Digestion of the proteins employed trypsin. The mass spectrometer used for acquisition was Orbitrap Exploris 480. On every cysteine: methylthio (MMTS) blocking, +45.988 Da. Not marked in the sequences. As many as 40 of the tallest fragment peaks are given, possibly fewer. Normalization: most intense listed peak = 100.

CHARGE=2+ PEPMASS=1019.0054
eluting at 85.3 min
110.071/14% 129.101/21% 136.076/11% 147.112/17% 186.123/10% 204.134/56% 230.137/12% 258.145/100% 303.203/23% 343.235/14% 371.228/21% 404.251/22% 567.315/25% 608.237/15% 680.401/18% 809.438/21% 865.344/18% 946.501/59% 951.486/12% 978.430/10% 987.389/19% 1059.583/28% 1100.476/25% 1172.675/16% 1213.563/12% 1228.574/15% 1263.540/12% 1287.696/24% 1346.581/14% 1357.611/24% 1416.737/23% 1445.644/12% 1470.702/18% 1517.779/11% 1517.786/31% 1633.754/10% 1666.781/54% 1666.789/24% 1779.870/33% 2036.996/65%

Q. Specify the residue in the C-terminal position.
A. Lysine, i.e. K.

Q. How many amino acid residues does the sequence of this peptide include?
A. Peptide length = 18 residues.

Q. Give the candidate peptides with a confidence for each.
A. SGIICTEDLIHEIYTVGK - confident, 99%

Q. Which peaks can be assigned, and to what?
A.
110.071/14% [imm H] 129.101/21% [y1-H2O] 136.076/11% [imm Y] 147.112/17% [y1] 186.123/10% [y2-H2O] 204.134/56% [y2] 230.137/12% [?] 258.145/100% [b3] 303.203/23% [y3] 343.235/14% [a4] 371.228/21% [b4] 404.251/22% [y4] 567.315/25% [y5] 608.237/15% [?] 680.401/18% [y6] 809.438/21% [y7] 865.344/18% [b8] 946.501/59% [y8] 951.486/12% [?] 978.430/10% [b9] 987.389/19% [?] 1059.583/28% [y9] 1100.476/25% [?] 1172.675/16% [y10] 1213.563/12% [?] 1228.574/15% [b11] 1263.540/12% [?] 1287.696/24% [y11] 1346.581/14% [?] 1357.611/24% [b12] 1416.737/23% [y12] 1445.644/12% [?] 1470.702/18% [b13] 1517.779/11% [?] 1517.786/31% [y13] 1633.754/10% [b14] 1666.781/54% [y14] 1666.789/24% [?] 1779.870/33% [y15] 2036.996/65% [p]